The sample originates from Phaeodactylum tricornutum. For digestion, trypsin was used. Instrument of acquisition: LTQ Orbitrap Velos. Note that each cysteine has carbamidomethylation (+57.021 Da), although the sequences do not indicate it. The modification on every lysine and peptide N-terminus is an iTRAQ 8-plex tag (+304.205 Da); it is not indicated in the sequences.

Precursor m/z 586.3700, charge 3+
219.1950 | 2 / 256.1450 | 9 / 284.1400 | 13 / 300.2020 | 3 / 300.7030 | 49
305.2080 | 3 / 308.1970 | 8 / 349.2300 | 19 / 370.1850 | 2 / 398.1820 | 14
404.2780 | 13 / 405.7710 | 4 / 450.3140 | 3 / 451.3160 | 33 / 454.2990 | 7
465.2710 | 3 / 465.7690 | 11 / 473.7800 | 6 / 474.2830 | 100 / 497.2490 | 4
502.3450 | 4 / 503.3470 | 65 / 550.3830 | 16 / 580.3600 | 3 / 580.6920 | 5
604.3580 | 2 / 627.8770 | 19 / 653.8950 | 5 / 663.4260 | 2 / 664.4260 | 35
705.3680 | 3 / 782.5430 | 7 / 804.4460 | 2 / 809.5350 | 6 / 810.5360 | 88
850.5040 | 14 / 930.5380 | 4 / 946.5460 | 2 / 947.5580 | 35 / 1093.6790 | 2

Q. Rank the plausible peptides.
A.
* VVPPLPWNVK (prob. 0.99)

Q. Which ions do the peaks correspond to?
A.
m/z 451.3160: y1
m/z 550.3830: y2
m/z 664.4260: y3
m/z 850.5040: y4
m/z 947.5580: y5
m/z 474.2830: y5^2+
m/z 627.8770: y8^2+
m/z 404.2780: b1
m/z 503.3470: b2
m/z 810.5360: b5
m/z 930.5380: y5-NH3
m/z 465.7690: y5-NH3^2+
m/z 782.5430: a5
m/z 580.3600: prec-H2O^3+
m/z 580.6920: prec-NH3^3+
m/z 256.1450: internal PW-CO
m/z 284.1400: internal PW
m/z 308.1970: internal PPL
m/z 398.1820: internal PWN
m/z 497.2490: internal PWNV
m/z 705.3680: internal PPLPWN

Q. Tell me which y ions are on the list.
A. y1, y2, y3, y4, y5 and y8.

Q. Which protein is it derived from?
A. Transmembrane 9 superfamily member (RabX1, B7G0A0), residues 473 to 482.

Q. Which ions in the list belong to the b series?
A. b1, b2 and b5.